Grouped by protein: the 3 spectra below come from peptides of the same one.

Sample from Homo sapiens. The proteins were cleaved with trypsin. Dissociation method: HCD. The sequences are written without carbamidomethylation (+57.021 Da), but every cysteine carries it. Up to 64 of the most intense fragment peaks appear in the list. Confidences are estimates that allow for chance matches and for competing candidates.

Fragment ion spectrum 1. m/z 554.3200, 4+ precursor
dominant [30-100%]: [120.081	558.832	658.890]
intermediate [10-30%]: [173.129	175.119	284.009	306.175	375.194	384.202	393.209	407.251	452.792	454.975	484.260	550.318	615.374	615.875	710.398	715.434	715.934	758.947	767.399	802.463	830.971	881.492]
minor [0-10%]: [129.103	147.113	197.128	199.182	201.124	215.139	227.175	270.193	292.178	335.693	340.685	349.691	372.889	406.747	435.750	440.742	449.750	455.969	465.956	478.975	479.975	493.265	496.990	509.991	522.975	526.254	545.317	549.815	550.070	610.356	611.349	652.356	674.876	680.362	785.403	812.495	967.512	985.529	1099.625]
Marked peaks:
y1+	175.119
y7++	452.792
y9++	558.832
y9+++	372.889
y10++	615.374
y11++	658.890
y12++	715.434
y13++	758.947
y14++	802.463
y15++	830.971
b2+	270.193
b3+	407.251
b5+	611.349
b5++	306.175
b6++	349.691
b7+	785.403
b7++	393.209
b8++	449.750
b9+	985.529
b9++	493.265
y9-NH3+	1099.625
y9-NH3++	550.318
b6-H2O+	680.362
b6-H2O++	340.685
b7-H2O+	767.399
b7-H2O++	384.202
b8-H2O++	440.742
b9-H2O+	967.512
b9-H2O++	484.260
b16-H2O++	881.492
SL-CO internal	173.129
LT-H2O internal	197.128
SL internal	201.124
LT internal	215.139
Imm-F	120.081
y10++ 13C	615.875
y12++ 13C	715.934
Sequence: LRHFGSSLSLPDRVLTFIR
Confidence: 99%

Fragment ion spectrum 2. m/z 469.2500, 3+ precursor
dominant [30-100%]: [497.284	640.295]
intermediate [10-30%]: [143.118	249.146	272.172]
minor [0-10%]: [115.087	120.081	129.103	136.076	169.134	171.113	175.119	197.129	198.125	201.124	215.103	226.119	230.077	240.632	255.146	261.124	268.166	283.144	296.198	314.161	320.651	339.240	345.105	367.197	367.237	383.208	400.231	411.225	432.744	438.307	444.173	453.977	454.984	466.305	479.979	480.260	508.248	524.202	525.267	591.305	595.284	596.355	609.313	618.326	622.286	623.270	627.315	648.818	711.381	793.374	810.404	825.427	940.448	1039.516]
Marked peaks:
y1+	175.119
y2+	272.172
y3+	400.231
y4+	497.284
y4++	249.146
y5+	596.355
y6+	711.381
y7+	825.427
y8+	940.448
y9+	1039.516
y11++	618.326
b2+	171.113
b3+	268.166
b4+	367.237
b5+	466.305
b8+	810.404
y2-NH3+	255.146
y3-NH3+	383.208
y4-NH3+	480.260
y4-NH3++	240.632
y11-H2O++	609.313
b8-NH3+	793.374
a2+	143.118
a4+	339.240
a5+	438.307
PV-CO internal	169.134
PV internal	197.129
PQ-CO internal	198.125
VD internal	215.103
PQ internal	226.119
DN internal	230.077
PVV internal	296.198
DND internal	345.105
PVVD internal	411.225
VDND internal	444.173
PVVDN internal	525.267
PVVDND internal	640.295
Sequence: GLPVVDNDVPQPR
Confidence: 90%

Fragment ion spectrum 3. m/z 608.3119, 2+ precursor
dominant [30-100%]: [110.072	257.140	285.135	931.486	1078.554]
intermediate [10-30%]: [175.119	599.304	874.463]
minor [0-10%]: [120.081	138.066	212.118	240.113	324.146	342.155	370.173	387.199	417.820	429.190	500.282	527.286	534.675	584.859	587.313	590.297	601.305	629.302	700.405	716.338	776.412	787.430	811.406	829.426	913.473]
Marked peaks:
y1+	175.119
y3+	387.199
y4+	500.282
y5+	587.313
y6+	700.405
y7+	787.430
y8+	874.463
y9+	931.486
y10+	1078.554
b2+	285.135
b3+	342.155
b4+	429.190
b6+	629.302
b7+	716.338
b8+	829.426
y3-NH3+	370.173
y9-H2O+	913.473
b3-H2O+	324.146
b8-H2O+	811.406
a2+	257.140
precursor-H2O++	599.304
Imm-H	110.072
Imm-F	120.081
Sequence: HFGSSLSLPDR
Confidence: 99%

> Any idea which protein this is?
Semaphorin-4F (SEMA4F, O95754).

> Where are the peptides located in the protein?
GLPVVDNDVPQPR (368-380), LRHFGSSLSLPDRVLTFIR (391-409), HFGSSLSLPDR (393-403).

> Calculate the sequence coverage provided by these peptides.
4% (32 of 770 residues).